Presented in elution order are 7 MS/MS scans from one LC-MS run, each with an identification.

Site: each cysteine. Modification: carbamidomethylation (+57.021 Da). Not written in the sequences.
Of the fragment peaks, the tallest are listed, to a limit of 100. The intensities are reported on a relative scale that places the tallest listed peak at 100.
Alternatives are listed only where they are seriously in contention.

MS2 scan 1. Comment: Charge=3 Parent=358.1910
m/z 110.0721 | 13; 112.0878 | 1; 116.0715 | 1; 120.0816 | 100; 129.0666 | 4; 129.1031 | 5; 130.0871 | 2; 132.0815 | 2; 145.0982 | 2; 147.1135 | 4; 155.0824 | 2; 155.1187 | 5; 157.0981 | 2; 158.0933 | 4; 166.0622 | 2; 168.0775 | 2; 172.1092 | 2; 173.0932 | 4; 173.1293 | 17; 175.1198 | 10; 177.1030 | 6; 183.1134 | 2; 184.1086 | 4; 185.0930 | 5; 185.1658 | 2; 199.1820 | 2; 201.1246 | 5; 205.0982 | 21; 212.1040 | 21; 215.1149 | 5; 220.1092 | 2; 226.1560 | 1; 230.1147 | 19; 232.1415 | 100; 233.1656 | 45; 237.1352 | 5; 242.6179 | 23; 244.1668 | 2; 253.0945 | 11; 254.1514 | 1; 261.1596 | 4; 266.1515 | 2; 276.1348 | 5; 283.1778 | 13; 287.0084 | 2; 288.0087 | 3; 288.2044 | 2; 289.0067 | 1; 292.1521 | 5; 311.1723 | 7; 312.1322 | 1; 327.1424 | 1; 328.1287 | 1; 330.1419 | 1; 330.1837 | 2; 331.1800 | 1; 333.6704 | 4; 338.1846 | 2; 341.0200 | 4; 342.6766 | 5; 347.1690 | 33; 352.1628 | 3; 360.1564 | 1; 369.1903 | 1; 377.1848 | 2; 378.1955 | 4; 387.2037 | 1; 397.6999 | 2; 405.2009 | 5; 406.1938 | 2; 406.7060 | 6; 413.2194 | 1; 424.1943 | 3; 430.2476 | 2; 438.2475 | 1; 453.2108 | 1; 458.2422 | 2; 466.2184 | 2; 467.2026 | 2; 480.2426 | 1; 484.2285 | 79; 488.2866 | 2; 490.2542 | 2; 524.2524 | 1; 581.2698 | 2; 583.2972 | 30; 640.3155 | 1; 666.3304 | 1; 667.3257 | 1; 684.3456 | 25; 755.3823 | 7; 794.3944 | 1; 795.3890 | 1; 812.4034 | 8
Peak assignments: 175.12 [y1+] | 232.14 [y2+] | 347.17 [y3+] | 484.23 [y4+] | 242.62 [y4++] | 583.30 [y5+] | 292.15 [y5++] | 684.35 [y6+] | 342.68 [y6++] | 755.38 [y7+] | 378.20 [y7++] | 812.40 [y8+] | 406.71 [y8++] | 480.24 [y9++] | 261.16 [b2+] | 158.09 [y1-NH3+] | 215.11 [y2-NH3+] | 330.14 [y3-NH3+] | 466.22 [y4-H2O+] | 467.20 [y4-NH3+] | 666.33 [y6-H2O+] | 667.33 [y6-NH3+] | 333.67 [y6-H2O++] | 369.19 [y7-H2O++] | 794.39 [y8-H2O+] | 397.70 [y8-H2O++] | 233.17 [a2+] | 129.07 [internal-GA] | 145.10 [internal-AT-CO] | 155.08 [internal-AT-H2O] | 173.09 [internal-AT] | 173.13 [internal-TV-CO] | 177.10 [internal-FG-CO] | 183.11 [internal-TV-H2O] | 201.12 [internal-TV] | 205.10 [internal-FG] | 212.10 [internal-GAT-H2O] | 230.11 [internal-GAT] | 237.14 [internal-VH] | 253.09 [internal-HD] | 276.13 [internal-FGA] | 338.18 [internal-TVH] | 352.16 [internal-VHD] | 377.18 [internal-FGAT] | 453.21 [internal-TVHD] | 110.07 [imm(H)] | 112.09 [imm(R-NH3)] | 120.08 [imm(F)]
Call: LFGATVHDGR (confidence 99%)

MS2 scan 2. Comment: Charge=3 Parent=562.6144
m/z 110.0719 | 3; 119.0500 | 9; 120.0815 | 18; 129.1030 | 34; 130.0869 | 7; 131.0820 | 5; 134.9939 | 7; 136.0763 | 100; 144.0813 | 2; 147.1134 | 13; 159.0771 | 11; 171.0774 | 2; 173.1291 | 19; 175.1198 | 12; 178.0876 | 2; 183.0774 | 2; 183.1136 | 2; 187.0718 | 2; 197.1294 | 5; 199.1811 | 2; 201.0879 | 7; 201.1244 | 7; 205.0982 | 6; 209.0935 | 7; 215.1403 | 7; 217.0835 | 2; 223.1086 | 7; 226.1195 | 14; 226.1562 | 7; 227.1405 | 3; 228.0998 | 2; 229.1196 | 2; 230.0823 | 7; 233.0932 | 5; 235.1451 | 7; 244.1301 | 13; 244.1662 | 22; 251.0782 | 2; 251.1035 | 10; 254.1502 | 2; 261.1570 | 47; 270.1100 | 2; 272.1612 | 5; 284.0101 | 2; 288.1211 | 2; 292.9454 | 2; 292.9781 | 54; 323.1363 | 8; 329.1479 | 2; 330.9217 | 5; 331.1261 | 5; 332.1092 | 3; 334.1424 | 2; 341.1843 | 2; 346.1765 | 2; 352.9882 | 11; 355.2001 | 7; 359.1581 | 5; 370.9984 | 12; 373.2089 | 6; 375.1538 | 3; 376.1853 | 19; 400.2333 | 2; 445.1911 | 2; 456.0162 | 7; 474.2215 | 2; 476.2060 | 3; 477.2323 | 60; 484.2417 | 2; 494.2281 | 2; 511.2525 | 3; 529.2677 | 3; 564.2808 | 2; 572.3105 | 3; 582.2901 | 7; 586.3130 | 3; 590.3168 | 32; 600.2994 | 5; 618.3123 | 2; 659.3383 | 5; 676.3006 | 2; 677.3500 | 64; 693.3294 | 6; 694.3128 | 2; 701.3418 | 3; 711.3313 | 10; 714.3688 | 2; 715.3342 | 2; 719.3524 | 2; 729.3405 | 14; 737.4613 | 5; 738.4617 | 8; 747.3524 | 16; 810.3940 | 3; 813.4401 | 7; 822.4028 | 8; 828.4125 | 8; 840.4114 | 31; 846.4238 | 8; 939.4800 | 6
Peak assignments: 147.11 [y1+] | 261.16 [y2+] | 131.08 [y2++] | 376.19 [y3+] | 477.23 [y4+] | 590.32 [y5+] | 677.35 [y6+] | 840.41 [y7+] | 939.48 [y8+] | 159.08 [b2+] | 272.16 [b3+] | 373.21 [b4+] | 618.31 [b7+] | 747.35 [b8+] | 846.42 [b9+] | 129.10 [y1-H2O+] | 130.09 [y1-NH3+] | 244.13 [y2-NH3+] | 359.16 [y3-NH3+] | 572.31 [y5-H2O+] | 659.34 [y6-H2O+] | 822.40 [y7-H2O+] | 254.15 [b3-H2O+] | 355.20 [b4-H2O+] | 529.27 [b6-H2O+] | 600.30 [b7-H2O+] | 729.34 [b8-H2O+] | 828.41 [b9-H2O+] | 244.17 [a3+] | 173.13 [internal-SI-CO] | 183.08 [internal-AE-H2O] | 183.11 [internal-SI-H2O] | 197.13 [internal-LT-H2O] | 201.09 [internal-AE] | 201.12 [internal-SI] | 215.14 [internal-LT] | 217.08 [internal-TD] | 223.11 [internal-YS-CO] | 229.12 [internal-EV] | 233.09 [internal-YS-H2O] | 251.10 [internal-YS] | 270.11 [internal-SAE-H2O] | 288.12 [internal-SAE] | 331.13 [internal-TDN] | 375.15 [internal-SSAE] | 136.08 [imm(Y)]
Call: TGLTSSAEVYSITDNK (confidence 99%)

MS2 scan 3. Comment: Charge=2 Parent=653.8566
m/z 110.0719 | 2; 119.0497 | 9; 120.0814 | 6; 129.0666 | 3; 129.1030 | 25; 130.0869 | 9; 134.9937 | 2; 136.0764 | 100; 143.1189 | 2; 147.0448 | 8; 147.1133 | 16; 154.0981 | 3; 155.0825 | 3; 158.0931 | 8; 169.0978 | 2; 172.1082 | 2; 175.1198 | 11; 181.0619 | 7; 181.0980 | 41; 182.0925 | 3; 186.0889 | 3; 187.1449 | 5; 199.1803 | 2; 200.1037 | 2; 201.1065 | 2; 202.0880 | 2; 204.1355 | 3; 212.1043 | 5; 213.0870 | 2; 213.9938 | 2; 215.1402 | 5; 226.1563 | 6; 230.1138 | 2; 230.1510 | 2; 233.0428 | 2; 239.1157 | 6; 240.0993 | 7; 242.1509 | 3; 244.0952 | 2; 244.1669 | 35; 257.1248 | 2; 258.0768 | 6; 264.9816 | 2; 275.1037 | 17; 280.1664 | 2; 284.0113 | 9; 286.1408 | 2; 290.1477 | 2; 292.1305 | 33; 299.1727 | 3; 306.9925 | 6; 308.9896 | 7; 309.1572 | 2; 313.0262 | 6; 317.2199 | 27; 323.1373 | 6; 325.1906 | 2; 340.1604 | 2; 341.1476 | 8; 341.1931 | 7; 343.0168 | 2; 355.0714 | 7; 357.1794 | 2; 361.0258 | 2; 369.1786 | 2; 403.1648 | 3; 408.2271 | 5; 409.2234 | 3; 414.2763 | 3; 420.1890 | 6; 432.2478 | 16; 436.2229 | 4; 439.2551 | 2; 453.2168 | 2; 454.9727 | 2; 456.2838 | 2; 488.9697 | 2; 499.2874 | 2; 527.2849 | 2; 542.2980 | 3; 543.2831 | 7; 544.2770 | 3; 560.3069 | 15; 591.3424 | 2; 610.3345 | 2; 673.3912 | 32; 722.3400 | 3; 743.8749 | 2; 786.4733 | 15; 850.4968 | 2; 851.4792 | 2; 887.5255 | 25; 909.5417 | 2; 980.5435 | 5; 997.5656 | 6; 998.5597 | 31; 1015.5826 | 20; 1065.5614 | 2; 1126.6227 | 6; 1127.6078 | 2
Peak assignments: 147.11 [y1+] | 317.22 [y3+] | 432.25 [y4+] | 560.31 [y5+] | 673.39 [y6+] | 786.47 [y7+] | 887.53 [y8+] | 1015.58 [y9+] | 292.13 [b2+] | 420.19 [b3+] | 129.10 [y1-H2O+] | 130.09 [y1-NH3+] | 542.30 [y5-H2O+] | 543.28 [y5-NH3+] | 997.57 [y9-H2O+] | 998.56 [y9-NH3+] | 499.29 [y9-H2O++] | 1126.62 [y10-NH3+] | 275.10 [b2-NH3+] | 403.16 [b3-NH3+] | 187.14 [internal-TL-CO] | 212.10 [internal-QT-H2O] | 215.14 [internal-TL] | 230.11 [internal-QT] | 242.15 [internal-LQ] | 244.10 [internal-QD] | 257.12 [internal-QQ] | 286.14 [internal-DGL] | 357.18 [internal-LQD] | 456.28 [internal-QTLL] | 136.08 [imm(Y)]
Call: YQQTLLQDGLK (confidence 99%)

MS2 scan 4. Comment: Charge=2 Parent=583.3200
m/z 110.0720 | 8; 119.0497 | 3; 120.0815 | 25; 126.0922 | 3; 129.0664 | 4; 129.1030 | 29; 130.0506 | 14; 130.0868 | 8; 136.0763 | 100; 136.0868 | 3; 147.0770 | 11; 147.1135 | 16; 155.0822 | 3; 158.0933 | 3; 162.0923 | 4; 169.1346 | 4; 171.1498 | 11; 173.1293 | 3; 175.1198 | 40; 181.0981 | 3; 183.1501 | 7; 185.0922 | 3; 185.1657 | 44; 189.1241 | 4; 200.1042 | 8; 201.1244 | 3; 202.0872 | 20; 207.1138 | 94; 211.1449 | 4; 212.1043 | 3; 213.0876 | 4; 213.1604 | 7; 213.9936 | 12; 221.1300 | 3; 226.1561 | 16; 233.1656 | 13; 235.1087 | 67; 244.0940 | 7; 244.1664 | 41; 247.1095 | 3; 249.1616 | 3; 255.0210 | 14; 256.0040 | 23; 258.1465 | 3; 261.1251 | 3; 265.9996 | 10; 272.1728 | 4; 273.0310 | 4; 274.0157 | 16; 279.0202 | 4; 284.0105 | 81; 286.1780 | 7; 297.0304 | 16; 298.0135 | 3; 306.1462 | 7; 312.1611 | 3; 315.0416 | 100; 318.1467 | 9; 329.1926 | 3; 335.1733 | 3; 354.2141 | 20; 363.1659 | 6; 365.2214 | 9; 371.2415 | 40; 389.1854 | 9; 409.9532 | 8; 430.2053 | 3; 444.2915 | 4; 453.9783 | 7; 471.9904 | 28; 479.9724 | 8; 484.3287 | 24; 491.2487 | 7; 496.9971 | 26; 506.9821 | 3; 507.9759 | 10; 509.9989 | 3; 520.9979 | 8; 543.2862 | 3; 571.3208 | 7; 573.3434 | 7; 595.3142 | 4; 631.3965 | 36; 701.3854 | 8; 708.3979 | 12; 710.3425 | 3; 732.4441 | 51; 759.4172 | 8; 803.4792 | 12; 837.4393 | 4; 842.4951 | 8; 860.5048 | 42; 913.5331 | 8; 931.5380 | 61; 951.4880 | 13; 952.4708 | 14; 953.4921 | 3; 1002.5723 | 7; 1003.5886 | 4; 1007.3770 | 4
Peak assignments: 175.12 [y1+] | 371.24 [y3+] | 484.33 [y4+] | 631.40 [y5+] | 732.44 [y6+] | 803.48 [y7+] | 860.50 [y8+] | 931.54 [y9+] | 1002.57 [y10+] | 235.11 [b2+] | 306.15 [b3+] | 363.17 [b4+] | 158.09 [y1-NH3+] | 354.21 [y3-NH3+] | 842.50 [y8-H2O+] | 913.53 [y9-H2O+] | 207.11 [a2+] | 335.17 [a4+] | 129.07 [internal-AG] | 183.15 [internal-LP-CO] | 200.10 [internal-AAG] | 211.14 [internal-LP] | 120.08 [imm(F)] | 136.08 [imm(Y)]
Call: YAAGATFLPVR (confidence 90%)

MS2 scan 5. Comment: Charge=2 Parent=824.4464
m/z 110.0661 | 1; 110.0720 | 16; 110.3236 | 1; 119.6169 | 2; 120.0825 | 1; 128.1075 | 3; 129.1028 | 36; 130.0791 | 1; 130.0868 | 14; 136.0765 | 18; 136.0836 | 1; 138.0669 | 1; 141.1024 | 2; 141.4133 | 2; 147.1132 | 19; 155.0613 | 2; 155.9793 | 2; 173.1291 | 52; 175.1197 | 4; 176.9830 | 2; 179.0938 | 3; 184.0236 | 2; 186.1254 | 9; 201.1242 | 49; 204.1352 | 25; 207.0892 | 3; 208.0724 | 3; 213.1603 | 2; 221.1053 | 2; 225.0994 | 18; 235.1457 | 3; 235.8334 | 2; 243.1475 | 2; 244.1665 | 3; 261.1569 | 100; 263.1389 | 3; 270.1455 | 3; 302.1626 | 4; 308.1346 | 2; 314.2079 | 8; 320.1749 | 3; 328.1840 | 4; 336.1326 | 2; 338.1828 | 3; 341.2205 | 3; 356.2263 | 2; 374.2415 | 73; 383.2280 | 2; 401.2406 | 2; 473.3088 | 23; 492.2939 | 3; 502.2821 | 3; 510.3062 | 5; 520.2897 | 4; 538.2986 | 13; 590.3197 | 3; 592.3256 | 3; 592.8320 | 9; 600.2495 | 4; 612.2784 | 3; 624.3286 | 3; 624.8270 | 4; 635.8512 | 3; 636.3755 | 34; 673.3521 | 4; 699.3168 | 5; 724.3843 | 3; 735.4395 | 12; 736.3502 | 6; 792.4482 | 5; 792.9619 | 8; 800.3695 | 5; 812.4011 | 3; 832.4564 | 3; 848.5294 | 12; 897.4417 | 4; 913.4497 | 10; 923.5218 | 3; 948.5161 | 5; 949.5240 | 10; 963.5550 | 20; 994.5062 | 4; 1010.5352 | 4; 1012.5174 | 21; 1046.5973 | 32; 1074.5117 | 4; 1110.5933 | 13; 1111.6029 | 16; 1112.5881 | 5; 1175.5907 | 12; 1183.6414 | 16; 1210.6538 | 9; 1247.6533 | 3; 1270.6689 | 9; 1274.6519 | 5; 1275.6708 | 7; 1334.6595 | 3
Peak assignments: 147.11 [y1+] | 204.14 [y2+] | 261.16 [y3+] | 374.24 [y4+] | 473.31 [y5+] | 636.38 [y6+] | 735.44 [y7+] | 848.53 [y8+] | 963.56 [y9+] | 1110.59 [y10+] | 1247.65 [y11+] | 624.33 [y11++] | 724.38 [y13++] | 201.12 [b2+] | 314.21 [b3+] | 401.24 [b4+] | 538.30 [b5+] | 800.37 [b7+] | 913.45 [b8+] | 1012.52 [b9+] | 1175.59 [b10+] | 1274.65 [b11+] | 129.10 [y1-H2O+] | 130.09 [y1-NH3+] | 186.13 [y2-H2O+] | 243.15 [y3-H2O+] | 1046.60 [y10-CH4SO+] | 592.33 [y11-CH4SO++] | 383.23 [b4-H2O+] | 520.29 [b5-H2O+] | 948.52 [b9-CH4SO+] | 994.51 [b9-H2O+] | 1210.65 [b11-CH4SO+] | 173.13 [a2+] | 510.31 [a5+] | 792.45 [parent-CH4SO++] | 207.09 [internal-SH-H2O] | 213.16 [internal-VL] | 225.10 [internal-SH] | 235.15 [internal-VY-CO] | 263.14 [internal-VY] | 320.17 [internal-LSH-H2O] | 338.18 [internal-LSH] | 110.07 [imm(H)] | 136.08 [imm(Y)] | 624.83 [y11++ isotope] | 1111.60 [y10+ isotope]
Call: TVLSHM[Oxidation]DLVYVIGGK (confidence 99%)

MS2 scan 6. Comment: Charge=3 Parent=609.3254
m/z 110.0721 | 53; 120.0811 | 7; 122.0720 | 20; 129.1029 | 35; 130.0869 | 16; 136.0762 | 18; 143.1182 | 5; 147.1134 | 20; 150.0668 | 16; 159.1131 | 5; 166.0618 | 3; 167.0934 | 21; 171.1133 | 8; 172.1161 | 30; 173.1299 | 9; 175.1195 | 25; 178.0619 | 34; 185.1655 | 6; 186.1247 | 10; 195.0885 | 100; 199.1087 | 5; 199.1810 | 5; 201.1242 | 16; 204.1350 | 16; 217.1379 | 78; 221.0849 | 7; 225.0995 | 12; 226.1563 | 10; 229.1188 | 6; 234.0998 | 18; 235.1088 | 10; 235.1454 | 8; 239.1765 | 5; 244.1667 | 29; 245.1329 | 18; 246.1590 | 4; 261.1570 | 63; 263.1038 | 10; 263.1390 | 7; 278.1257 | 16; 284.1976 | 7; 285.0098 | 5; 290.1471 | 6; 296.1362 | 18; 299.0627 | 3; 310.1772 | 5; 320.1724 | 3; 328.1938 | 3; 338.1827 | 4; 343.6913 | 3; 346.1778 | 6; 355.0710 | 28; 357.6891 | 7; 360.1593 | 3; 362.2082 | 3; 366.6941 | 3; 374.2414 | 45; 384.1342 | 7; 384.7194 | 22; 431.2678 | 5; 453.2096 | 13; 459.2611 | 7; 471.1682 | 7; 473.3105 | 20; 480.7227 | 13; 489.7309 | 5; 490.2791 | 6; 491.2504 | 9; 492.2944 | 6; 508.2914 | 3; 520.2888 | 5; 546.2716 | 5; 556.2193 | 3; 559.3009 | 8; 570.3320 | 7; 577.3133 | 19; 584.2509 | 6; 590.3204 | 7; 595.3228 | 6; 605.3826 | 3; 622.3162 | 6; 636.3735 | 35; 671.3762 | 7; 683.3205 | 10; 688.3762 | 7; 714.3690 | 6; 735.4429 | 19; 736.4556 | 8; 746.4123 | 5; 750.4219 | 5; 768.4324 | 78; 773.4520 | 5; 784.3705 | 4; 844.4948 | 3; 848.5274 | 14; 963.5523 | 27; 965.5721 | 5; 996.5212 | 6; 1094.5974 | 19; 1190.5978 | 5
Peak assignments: 147.11 [y1+] | 204.14 [y2+] | 261.16 [y3+] | 374.24 [y4+] | 473.31 [y5+] | 636.37 [y6+] | 735.44 [y7+] | 848.53 [y8+] | 963.55 [y9+] | 1094.60 [y10+] | 590.32 [y16+++] | 195.09 [b2+] | 296.14 [b3+] | 508.29 [b5+] | 595.32 [b6+] | 366.69 [b7++] | 489.73 [b9++] | 546.27 [b10++] | 1190.60 [b11+] | 129.10 [y1-H2O+] | 130.09 [y1-NH3+] | 186.12 [y2-H2O+] | 310.18 [y6-NH3++] | 278.13 [b3-H2O+] | 490.28 [b5-H2O+] | 577.31 [b6-H2O+] | 714.37 [b7-H2O+] | 357.69 [b7-H2O++] | 480.72 [b9-H2O++] | 167.09 [a2+] | 143.12 [internal-IG-CO] | 171.11 [internal-IG] | 173.13 [internal-TV-CO] | 201.12 [internal-TV] | 225.10 [internal-SH] | 229.12 [internal-DL] | 235.15 [internal-VY-CO] | 263.14 [internal-VY] | 320.17 [internal-HTV-H2O] | 338.18 [internal-HTV] | 360.16 [internal-MDL] | 362.21 [internal-VYV] | 384.13 [internal-HMD] | 471.17 [internal-SHMD] | 491.25 [internal-DLVY] | 110.07 [imm(H)] | 136.08 [imm(Y)]
Call: GHTVLSHMDLVYVIGGK (confidence 99%)

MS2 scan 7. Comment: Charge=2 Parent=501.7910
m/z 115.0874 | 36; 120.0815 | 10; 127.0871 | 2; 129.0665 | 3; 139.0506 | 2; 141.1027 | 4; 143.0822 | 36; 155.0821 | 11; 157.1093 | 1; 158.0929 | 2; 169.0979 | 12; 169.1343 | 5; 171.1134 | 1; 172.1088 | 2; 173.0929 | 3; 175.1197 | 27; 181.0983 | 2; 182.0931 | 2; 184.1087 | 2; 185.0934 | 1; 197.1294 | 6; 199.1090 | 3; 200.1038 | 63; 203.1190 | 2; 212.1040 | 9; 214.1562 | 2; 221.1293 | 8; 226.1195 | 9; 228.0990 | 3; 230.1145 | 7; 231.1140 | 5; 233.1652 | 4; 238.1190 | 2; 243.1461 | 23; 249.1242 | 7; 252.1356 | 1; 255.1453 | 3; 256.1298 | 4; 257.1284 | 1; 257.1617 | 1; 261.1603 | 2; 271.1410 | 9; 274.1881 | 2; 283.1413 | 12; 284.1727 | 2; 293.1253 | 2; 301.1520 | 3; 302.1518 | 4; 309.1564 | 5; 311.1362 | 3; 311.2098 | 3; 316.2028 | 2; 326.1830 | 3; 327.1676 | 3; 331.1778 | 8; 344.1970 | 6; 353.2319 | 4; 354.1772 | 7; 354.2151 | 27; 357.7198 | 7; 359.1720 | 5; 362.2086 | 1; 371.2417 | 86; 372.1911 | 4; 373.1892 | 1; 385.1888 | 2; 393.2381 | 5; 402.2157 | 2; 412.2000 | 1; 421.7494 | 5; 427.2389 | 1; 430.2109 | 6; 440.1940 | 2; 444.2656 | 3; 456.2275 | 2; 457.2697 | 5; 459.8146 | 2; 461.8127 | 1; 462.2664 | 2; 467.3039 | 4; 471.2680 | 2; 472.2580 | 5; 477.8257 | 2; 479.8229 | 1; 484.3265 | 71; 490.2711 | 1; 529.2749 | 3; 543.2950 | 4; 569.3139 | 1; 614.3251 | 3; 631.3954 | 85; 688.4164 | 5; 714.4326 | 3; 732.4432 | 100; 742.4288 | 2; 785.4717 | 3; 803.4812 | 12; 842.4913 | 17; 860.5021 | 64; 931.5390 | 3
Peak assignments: 175.12 [y1+] | 274.19 [y2+] | 371.24 [y3+] | 484.33 [y4+] | 631.40 [y5+] | 316.20 [y5++] | 732.44 [y6+] | 803.48 [y7+] | 860.50 [y8+] | 931.54 [y9+] | 143.08 [b2+] | 200.10 [b3+] | 271.14 [b4+] | 372.19 [b5+] | 157.11 [y1-H2O+] | 158.09 [y1-NH3+] | 257.16 [y2-NH3+] | 353.23 [y3-H2O+] | 354.22 [y3-NH3+] | 467.30 [y4-NH3+] | 714.43 [y6-H2O+] | 357.72 [y6-H2O++] | 785.47 [y7-H2O+] | 393.24 [y7-H2O++] | 842.49 [y8-H2O+] | 421.75 [y8-H2O++] | 457.27 [y9-H2O++] | 182.09 [b3-H2O+] | 354.18 [b5-H2O+] | 115.09 [a2+] | 172.11 [a3+] | 243.15 [a4+] | 344.20 [a5+] | 129.07 [internal-AG] | 155.08 [internal-AT-H2O] | 169.13 [internal-PV-CO] | 173.09 [internal-AT] | 197.13 [internal-PV] | 212.10 [internal-GAT-H2O] | 221.13 [internal-TF-CO] | 230.11 [internal-GAT] | 231.11 [internal-TF-H2O] | 233.17 [internal-FL-CO] | 249.12 [internal-TF] | 261.16 [internal-FL] | 301.15 [internal-AGAT] | 362.21 [internal-TFL] | 120.08 [imm(F)]
Call: AAGATFLPVR (confidence 99%)

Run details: The sample was sourced from Homo sapiens. How were the ions fragmented? By HCD.